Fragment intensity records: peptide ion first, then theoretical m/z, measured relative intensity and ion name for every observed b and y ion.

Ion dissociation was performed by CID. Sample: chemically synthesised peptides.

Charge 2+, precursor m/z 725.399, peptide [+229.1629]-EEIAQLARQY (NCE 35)
<peaks>
310.140 / 23 y2
359.213 / 232 b1
466.241 / 81 y3
488.255 / 546 b2
537.278 / 139 y4
570.832 / 999 b8^2
601.339 / 372 b3
634.862 / 511 b9^2
650.362 / 151 y5
672.377 / 360 b4
778.421 / 163 y6
800.435 / 743 b5
849.458 / 476 y7
913.519 / 418 b6
962.542 / 534 y8
984.556 / 337 b7
1091.584 / 395 y9
1140.657 / 35 b8
</peaks>

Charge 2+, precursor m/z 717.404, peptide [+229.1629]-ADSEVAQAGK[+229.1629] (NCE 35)
<peaks>
301.207 / 230 b1
352.219 / 20 y5^2
376.276 / 220 y1
401.753 / 20 y6^2
416.234 / 819 b2
433.297 / 500 y2
466.274 / 10 y7^2
503.266 / 140 b3
504.334 / 490 y3
567.304 / 30 y9^2
632.309 / 999 b4
731.377 / 380 b5
802.498 / 839 y6
930.473 / 450 b7
931.541 / 290 y7
1001.510 / 370 b8
1018.573 / 829 y8
1058.532 / 130 b9
1133.600 / 190 y9
</peaks>

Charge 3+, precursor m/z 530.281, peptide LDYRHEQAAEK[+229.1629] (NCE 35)
<peaks>
229.118 / 36 b2
288.681 / 36 y3^2
343.174 / 55 b5^2
376.276 / 436 y1
388.229 / 18 y5^2
407.696 / 127 b6^2
471.725 / 600 b7^2
505.318 / 781 y2
507.244 / 999 b8^2
542.762 / 363 b9^2
548.283 / 55 b4
576.355 / 600 y3
599.331 / 73 y8^2
607.283 / 291 b10^2
647.393 / 436 y4
680.862 / 164 y9^2
685.342 / 182 b5
738.376 / 164 y10^2
775.451 / 36 y5
814.384 / 91 b6
904.494 / 18 y6
</peaks>

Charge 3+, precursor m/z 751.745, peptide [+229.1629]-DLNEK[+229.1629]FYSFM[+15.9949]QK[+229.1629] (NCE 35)
<peaks>
603.350 / 500 b6^2
684.882 / 999 b7^2
701.367 / 500 b4
728.398 / 500 b8^2
776.934 / 500 y8^2
801.932 / 500 b9^2
1048.533 / 999 y6
</peaks>

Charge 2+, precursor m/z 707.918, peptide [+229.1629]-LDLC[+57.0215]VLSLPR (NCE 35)
<peaks>
272.172 / 80 y2
342.724 / 10 y6^2
343.254 / 160 b1
385.256 / 40 y3
458.281 / 879 b2
472.288 / 120 y4
571.365 / 150 b3
585.372 / 130 y5
684.440 / 110 y6
731.396 / 290 b4
830.464 / 320 b5
844.471 / 220 y7
943.548 / 220 b6
957.555 / 999 y8
1030.580 / 240 b7
1072.582 / 410 y9
1143.665 / 120 b8
1240.717 / 50 b9
</peaks>

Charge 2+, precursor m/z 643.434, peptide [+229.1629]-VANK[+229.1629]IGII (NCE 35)
<peaks>
302.207 / 10 y3
329.239 / 110 b1
400.276 / 60 b2
436.292 / 210 b4^2
479.318 / 140 y7^2
492.834 / 220 b5^2
514.319 / 40 b3
521.345 / 400 b6^2
577.887 / 999 b7^2
772.549 / 40 y5
871.577 / 20 b4
886.592 / 80 y6
957.629 / 190 y7
</peaks>

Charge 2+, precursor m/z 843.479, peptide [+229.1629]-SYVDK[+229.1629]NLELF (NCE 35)
<peaks>
317.202 / 30 b1
480.266 / 50 b2
526.313 / 40 b5^2
579.334 / 50 b3
583.335 / 160 b6^2
639.877 / 200 b7^2
694.361 / 440 b4
704.398 / 999 b8^2
760.940 / 559 b9^2
992.598 / 370 y6
1051.619 / 20 b5
1107.625 / 60 y7
1165.662 / 10 b6
1206.693 / 40 y8
1278.746 / 10 b7
1369.756 / 30 y9
1407.788 / 10 b8
</peaks>

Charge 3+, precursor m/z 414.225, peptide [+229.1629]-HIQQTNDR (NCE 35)
<peaks>
175.119 / 300 y1
184.118 / 20 b1^2
202.598 / 10 y3^2
240.660 / 70 b2^2
253.122 / 20 y4^2
304.690 / 999 b3^2
317.151 / 30 y5^2
367.229 / 739 b1
368.719 / 440 b4^2
381.180 / 130 y6^2
404.189 / 280 y3
419.243 / 10 b5^2
437.723 / 180 y7^2
476.264 / 40 b6^2
480.313 / 589 b2
505.237 / 440 y4
533.778 / 460 b7^2
608.372 / 180 b3
633.295 / 599 y5
736.430 / 20 b4
761.354 / 40 y6
</peaks>

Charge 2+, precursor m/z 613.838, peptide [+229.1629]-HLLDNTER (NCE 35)
<peaks>
175.119 / 30 y1
304.162 / 10 y2
354.716 / 20 b4^2
367.229 / 200 b1
405.209 / 20 y3
411.737 / 30 b5^2
462.261 / 30 b6^2
480.313 / 170 b2
519.252 / 999 y4
526.782 / 40 b7^2
593.397 / 150 b3
634.279 / 80 y5
708.424 / 959 b4
747.363 / 160 y6
822.467 / 60 b5
860.447 / 270 y7
923.515 / 30 b6
1052.557 / 210 b7
</peaks>

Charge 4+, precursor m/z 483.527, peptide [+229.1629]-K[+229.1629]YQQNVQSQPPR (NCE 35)
<peaks>
175.119 / 87 y1
185.116 / 87 y3^2
272.172 / 87 y2
292.661 / 43 y5^2
356.690 / 217 y6^2
369.224 / 478 y3
375.749 / 348 b2^2
406.225 / 391 y7^2
439.779 / 348 b3^2
463.246 / 391 y8^2
497.283 / 217 y4
503.808 / 217 b4^2
527.275 / 87 y9^2
560.829 / 434 b5^2
584.315 / 521 y5
587.428 / 43 b1
610.364 / 652 b6^2
674.393 / 130 b7^2
712.374 / 999 y6
781.938 / 130 b9^2
811.442 / 130 y7
925.485 / 43 y8
</peaks>

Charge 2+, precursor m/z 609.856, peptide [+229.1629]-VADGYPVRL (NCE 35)
<peaks>
329.239 / 80 b1
400.276 / 40 b2
484.324 / 40 y4
515.303 / 999 b3
544.309 / 260 b8^2
572.324 / 30 b4
647.388 / 10 y5
704.409 / 989 y6
735.387 / 230 b5
819.436 / 40 y7
890.473 / 130 y8
931.509 / 60 b7
</peaks>